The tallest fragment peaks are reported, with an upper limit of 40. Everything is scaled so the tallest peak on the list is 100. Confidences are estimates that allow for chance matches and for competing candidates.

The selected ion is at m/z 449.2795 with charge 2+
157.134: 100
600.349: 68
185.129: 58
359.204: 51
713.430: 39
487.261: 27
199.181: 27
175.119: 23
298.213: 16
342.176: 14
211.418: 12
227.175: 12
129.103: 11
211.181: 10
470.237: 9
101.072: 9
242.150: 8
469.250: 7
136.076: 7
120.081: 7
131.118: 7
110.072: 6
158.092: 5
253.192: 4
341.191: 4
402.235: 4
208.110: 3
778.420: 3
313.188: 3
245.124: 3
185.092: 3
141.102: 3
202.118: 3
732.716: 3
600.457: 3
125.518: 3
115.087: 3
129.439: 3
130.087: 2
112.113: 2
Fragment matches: 175.12 [y1] | 359.20 [y3] | 487.26 [y4] | 600.35 [y5] | 713.43 [y6] | 185.13 [b2] | 298.21 [b3] | 158.09 [y1-NH3] | 245.12 [y2-NH3] | 341.19 [y3-H2O] | 342.18 [y3-NH3] | 469.25 [y4-H2O] | 470.24 [y4-NH3] | 157.13 [a2] | 185.09 [internal PS] | 199.18 [internal LI-CO] | 227.18 [internal LI] | 242.15 [internal LQ] | 101.07 [imm Q]
Interpretation: ALILQPSR, confident, 99%
Elemental formula: C40H72N12O11; Theoretical neutral mass: 896.5444 Da; Error: +0.1 ppm; Bonds covered: 5 of 7; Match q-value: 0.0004; Precursor neutral mass: 896.544 Da; Order not shown by the fragments: A1-L2, P6-S7

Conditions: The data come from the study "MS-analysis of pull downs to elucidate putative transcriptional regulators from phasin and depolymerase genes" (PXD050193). The analysed material came from Cupriavidus necator H16. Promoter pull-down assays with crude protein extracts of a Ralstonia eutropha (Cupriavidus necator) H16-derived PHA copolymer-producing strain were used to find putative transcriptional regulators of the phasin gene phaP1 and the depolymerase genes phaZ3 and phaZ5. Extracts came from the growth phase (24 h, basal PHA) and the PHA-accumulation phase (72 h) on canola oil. Recorded for this sample: strain: Re2058/pCB113 (derived from H16); material: promoter pull-down eluate from crude protein extract; medium: mineral salts medium with canola oil and urea; treatment: promoter DNA pull-down. Peptides were produced with trypsin as the protease. Instrument = Q Exactive HF. Charge deconvolution was applied to those fragments whose charge was readable.